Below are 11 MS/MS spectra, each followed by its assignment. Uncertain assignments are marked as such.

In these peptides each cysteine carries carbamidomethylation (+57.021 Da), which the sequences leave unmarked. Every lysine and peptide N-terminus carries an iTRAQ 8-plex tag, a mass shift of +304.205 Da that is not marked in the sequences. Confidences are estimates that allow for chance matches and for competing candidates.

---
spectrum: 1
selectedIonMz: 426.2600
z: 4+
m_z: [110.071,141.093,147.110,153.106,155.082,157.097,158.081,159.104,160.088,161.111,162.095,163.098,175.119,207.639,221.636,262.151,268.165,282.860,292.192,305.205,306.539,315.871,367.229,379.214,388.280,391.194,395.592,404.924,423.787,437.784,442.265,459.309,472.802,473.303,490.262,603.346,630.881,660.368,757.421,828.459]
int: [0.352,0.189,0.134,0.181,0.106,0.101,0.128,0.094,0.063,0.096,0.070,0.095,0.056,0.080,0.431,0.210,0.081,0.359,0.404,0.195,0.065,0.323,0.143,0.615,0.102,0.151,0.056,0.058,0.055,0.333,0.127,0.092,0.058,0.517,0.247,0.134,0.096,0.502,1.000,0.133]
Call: HKAPGLVESR
Confidence: 0.99
Matched intensity: 73%
What each peak is:
m/z 175.12: y1
m/z 262.15: y2
m/z 391.19: y3
m/z 490.26: y4
m/z 603.35: y5
m/z 660.37: y6
m/z 757.42: y7
m/z 379.21: y7^2+
m/z 828.46: y8
m/z 630.88: y9^2+
m/z 442.27: b1
m/z 221.64: b1^2+
m/z 437.78: b2^2+
m/z 292.19: b2^3+
m/z 473.30: b3^2+
m/z 315.87: b3^3+
m/z 367.23: b5^3+
m/z 404.92: b6^3+
m/z 155.08: internal PG
m/z 268.17: internal PGL
m/z 110.07: immonium H

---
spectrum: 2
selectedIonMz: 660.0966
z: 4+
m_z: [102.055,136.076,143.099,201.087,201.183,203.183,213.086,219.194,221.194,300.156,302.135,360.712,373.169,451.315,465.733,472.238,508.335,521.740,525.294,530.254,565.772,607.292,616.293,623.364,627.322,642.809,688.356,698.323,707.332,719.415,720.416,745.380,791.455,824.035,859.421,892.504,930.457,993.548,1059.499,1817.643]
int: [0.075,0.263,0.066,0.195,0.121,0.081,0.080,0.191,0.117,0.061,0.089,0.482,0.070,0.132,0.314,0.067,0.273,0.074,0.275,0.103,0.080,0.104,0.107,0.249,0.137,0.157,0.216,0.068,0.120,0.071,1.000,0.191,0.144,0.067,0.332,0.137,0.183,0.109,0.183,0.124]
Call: GYYGNAEATAEVITTAPDGK via the M+1 peak
Confidence: 0.99
Matched intensity: 69%
What each peak is:
m/z 451.32: y1
m/z 508.34: y2
m/z 623.36: y3
m/z 720.42: y4
m/z 360.71: y4^2+
m/z 791.46: y5
m/z 892.50: y6
m/z 993.55: y7
m/z 525.29: b2
m/z 688.36: b3
m/z 745.38: b4
m/z 859.42: b5
m/z 930.46: b6
m/z 1059.50: b7
m/z 201.09: internal AE
m/z 213.09: internal PD
m/z 300.16: internal AEV
m/z 302.14: internal EAT
m/z 373.17: internal AEAT
m/z 102.06: immonium E
m/z 136.08: immonium Y

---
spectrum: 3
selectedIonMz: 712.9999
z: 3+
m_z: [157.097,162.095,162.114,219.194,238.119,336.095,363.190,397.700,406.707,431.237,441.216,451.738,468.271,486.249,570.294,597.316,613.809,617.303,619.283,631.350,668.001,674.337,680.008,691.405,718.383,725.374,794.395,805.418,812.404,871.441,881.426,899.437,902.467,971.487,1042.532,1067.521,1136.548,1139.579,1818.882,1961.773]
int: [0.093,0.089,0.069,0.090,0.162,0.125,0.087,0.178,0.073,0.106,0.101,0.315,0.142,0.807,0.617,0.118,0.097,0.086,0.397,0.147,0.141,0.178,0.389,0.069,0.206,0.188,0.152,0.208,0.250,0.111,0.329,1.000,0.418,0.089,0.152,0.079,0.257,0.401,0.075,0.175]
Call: YEQSSPAS(ph)PSSSIQQR via the M+1 peak
Confidence: 0.99
Matched intensity: 81%
What each peak is:
m/z 431.24: y3
m/z 631.35: y5
m/z 718.38: y6
m/z 805.42: y7
m/z 902.47: y8
m/z 451.74: y8^2+
m/z 619.28: y11^2+
m/z 468.27: b1
m/z 597.32: b2
m/z 725.37: b3
m/z 812.40: b4
m/z 899.44: b5
m/z 1067.52: b7
m/z 971.49: y9-98
m/z 486.25: y9-98^2+
m/z 1042.53: y10-98
m/z 1139.58: y11-98
m/z 570.29: y11-98^2+
m/z 613.81: y12-98^2+
m/z 794.40: b4-18
m/z 881.43: b5-18
m/z 1136.55: b8-98
m/z 871.44: a5
m/z 680.01: parent-98^3+
m/z 336.10: internal PAS(ph)

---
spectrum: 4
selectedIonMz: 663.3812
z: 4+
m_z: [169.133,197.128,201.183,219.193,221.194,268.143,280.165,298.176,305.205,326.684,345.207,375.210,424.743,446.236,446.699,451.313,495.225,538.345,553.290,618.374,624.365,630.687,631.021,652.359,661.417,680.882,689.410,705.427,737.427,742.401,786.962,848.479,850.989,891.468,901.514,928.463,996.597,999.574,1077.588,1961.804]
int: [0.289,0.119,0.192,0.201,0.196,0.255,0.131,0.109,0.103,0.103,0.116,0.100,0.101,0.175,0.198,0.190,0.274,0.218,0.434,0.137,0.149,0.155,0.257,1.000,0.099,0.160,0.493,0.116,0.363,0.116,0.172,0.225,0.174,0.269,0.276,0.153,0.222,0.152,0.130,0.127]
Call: TM(ox)VPVTQVLKDAGM(ox)SK via the M+1 peak
Confidence: 0.99
Matched intensity: 57%
What each peak is:
m/z 451.31: y1
m/z 538.35: y2
m/z 742.40: y4
m/z 928.46: y6
m/z 680.88: y7^2+
m/z 737.43: y8^2+
m/z 786.96: y9^2+
m/z 850.99: y10^2+
m/z 901.51: y11^2+
m/z 999.57: y13^2+
m/z 553.29: b2
m/z 652.36: b3
m/z 848.48: b5
m/z 1077.59: b7
m/z 705.43: y8-64^2+
m/z 624.37: a3
m/z 169.13: internal VP-28
m/z 197.13: internal VP
m/z 280.17: internal PVT-18
m/z 298.18: internal PVT
m/z 661.42: internal LKD

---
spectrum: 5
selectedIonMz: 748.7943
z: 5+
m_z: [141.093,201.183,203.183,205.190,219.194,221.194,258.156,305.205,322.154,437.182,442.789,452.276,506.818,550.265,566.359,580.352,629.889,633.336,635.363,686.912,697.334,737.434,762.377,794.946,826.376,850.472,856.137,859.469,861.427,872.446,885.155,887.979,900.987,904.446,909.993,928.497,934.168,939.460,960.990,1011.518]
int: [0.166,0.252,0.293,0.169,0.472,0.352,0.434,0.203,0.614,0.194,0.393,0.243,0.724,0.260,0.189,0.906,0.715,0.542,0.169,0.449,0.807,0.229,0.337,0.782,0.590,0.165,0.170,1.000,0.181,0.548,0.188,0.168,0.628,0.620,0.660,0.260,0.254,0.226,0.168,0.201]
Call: FKQFVNTDETLSKDSM(ox)IEFIDM(ox)R via the M+1 peak
Confidence: 0.99
Matched intensity: 83%
What each peak is:
m/z 322.15: y2
m/z 437.18: y3
m/z 550.27: y4
m/z 697.33: y5
m/z 826.38: y6
m/z 939.46: y7
m/z 904.45: y12^2+
m/z 960.99: y13^2+
m/z 1011.52: y14^2+
m/z 452.28: b1
m/z 442.79: b2^2+
m/z 506.82: b3^2+
m/z 580.35: b4^2+
m/z 629.89: b5^2+
m/z 686.91: b6^2+
m/z 737.43: b7^2+
m/z 794.95: b8^2+
m/z 859.47: b9^2+
m/z 909.99: b10^2+
m/z 856.14: b14^3+
m/z 885.16: b15^3+
m/z 934.17: b16^3+
m/z 258.16: y2-64
m/z 633.34: y5-64
m/z 762.38: y6-64
m/z 872.45: y12-64^2+
m/z 850.47: b9-18^2+
m/z 900.99: b10-18^2+
m/z 635.36: internal SKD

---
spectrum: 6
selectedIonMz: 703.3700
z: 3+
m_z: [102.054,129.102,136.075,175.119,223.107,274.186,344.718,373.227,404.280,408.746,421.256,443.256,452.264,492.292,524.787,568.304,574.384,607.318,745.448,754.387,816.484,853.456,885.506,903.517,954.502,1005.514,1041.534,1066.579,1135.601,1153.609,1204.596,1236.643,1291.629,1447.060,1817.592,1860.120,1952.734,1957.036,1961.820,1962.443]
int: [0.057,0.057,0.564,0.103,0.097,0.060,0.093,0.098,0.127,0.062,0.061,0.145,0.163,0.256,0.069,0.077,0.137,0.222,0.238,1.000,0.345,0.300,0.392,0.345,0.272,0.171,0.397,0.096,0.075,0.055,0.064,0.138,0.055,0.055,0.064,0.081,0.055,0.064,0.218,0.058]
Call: VGLGGGASYSTVFDAFVR via the M+1 peak
Confidence: 0.99
Matched intensity: 76%
What each peak is:
m/z 175.12: y1
m/z 274.19: y2
m/z 421.26: y3
m/z 492.29: y4
m/z 607.32: y5
m/z 754.39: y6
m/z 853.46: y7
m/z 954.50: y8
m/z 1041.53: y9
m/z 1204.60: y10
m/z 1291.63: y11
m/z 404.28: b1
m/z 574.38: b3
m/z 745.45: b6
m/z 816.48: b7
m/z 903.52: b8
m/z 1066.58: b9
m/z 1153.61: b10
m/z 885.51: b8-18
m/z 1135.60: b10-18
m/z 1236.64: b11-18
m/z 136.08: immonium Y

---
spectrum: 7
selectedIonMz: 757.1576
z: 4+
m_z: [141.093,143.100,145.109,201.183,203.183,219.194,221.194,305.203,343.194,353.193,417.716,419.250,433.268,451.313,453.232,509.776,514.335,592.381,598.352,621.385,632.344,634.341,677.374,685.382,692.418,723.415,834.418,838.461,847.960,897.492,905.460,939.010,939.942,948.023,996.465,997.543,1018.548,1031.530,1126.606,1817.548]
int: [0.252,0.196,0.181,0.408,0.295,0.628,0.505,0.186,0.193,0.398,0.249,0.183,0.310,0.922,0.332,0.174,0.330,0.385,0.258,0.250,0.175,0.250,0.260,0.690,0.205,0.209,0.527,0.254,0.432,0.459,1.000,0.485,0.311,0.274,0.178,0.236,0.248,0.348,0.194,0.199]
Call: QSNAEAIEDKVTVSSTASM(ox)K via the M+1 peak
Confidence: 0.99
Matched intensity: 56%
What each peak is:
m/z 451.31: y1
m/z 598.35: y2
m/z 685.38: y3
m/z 343.19: y3^2+
m/z 1031.53: y7
m/z 433.27: b1
m/z 634.34: b3
m/z 834.42: b5
m/z 905.46: b6
m/z 1018.55: b7
m/z 847.96: b10^2+
m/z 897.49: b11^2+
m/z 948.02: b12^2+
m/z 997.54: b13^2+
m/z 621.39: y3-64
m/z 692.42: y4-64
m/z 939.01: b12-18^2+
m/z 1126.61: b16-17^2+
m/z 677.37: internal EDK

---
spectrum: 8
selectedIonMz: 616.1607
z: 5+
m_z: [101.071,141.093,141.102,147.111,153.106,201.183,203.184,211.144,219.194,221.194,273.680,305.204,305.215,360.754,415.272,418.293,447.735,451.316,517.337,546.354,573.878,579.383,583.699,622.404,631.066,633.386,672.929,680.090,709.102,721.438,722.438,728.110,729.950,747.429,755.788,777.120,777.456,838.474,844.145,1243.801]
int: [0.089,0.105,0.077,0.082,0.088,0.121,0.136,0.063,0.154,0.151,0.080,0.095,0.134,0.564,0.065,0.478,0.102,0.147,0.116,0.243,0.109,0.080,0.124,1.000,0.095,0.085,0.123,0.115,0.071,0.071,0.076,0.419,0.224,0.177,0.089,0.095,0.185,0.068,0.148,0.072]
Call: IQSNM(ox)GSFKNTPLVVDLRK via the M+1 peak
Confidence: 0.95
Matched intensity: 75%
What each peak is:
m/z 451.32: y1
m/z 360.75: y3^2+
m/z 517.34: y6^2+
m/z 573.88: y7^2+
m/z 1243.80: y8
m/z 622.40: y8^2+
m/z 415.27: y8^3+
m/z 672.93: y9^2+
m/z 729.95: y10^2+
m/z 631.07: y11^3+
m/z 680.09: y12^3+
m/z 709.10: y13^3+
m/z 728.11: y14^3+
m/z 777.12: y15^3+
m/z 844.15: y17^3+
m/z 418.29: b1
m/z 546.35: b2
m/z 633.39: b3
m/z 747.43: b4
m/z 721.44: y10-17^2+
m/z 211.14: internal PL
m/z 101.07: immonium Q
m/z 305.22: intact tag
m/z 777.46: y15^3+ isotope

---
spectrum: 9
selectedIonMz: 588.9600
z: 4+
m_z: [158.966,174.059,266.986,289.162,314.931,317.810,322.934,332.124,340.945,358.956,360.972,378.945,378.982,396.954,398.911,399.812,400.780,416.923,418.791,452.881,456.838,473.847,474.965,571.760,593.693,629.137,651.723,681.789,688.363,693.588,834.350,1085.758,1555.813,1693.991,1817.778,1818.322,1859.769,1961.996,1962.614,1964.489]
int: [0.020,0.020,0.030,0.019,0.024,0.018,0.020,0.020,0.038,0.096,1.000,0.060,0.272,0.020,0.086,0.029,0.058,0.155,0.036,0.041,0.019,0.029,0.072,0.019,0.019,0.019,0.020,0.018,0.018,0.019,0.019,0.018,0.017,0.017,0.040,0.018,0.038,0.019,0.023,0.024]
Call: no peptide assigned

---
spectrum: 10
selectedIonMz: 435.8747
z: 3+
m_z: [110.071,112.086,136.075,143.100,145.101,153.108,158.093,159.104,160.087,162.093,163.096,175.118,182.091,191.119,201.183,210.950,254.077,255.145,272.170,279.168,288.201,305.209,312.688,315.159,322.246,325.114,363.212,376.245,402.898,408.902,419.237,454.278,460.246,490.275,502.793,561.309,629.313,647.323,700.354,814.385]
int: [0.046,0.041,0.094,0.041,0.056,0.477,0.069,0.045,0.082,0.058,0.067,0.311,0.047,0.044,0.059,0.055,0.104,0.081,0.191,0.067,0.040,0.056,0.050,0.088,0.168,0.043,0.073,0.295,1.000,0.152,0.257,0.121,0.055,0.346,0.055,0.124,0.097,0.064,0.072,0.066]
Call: ASS(ph)DAAFPR
Confidence: 0.50
Could also be: AS(ph)SDAAFPR (prob. 0.45)
The site of the modification is ambiguous.
What each peak is under the best match:
m/z 175.12: y1
m/z 272.17: y2
m/z 419.24: y3
m/z 490.28: y4
m/z 561.31: y5
m/z 376.25: b1
m/z 158.09: y1-17
m/z 255.15: y2-17
m/z 647.32: b4-98
m/z 112.09: immonium R-17
m/z 305.21: intact tag

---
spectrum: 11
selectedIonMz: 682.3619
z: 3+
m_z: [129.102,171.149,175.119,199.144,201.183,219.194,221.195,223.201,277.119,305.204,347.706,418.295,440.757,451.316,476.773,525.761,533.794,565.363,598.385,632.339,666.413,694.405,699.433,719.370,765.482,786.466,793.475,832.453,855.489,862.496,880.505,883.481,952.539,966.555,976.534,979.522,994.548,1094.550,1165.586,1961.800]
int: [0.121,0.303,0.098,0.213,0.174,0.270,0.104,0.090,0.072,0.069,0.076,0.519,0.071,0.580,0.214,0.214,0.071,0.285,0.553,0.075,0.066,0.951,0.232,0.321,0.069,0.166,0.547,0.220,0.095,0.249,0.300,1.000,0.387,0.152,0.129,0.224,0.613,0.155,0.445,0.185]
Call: none found

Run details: The sample originates from Phaeodactylum tricornutum. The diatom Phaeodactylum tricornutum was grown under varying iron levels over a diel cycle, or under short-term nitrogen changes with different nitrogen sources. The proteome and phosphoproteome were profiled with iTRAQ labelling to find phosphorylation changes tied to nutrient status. The instrument was LTQ Orbitrap Velos.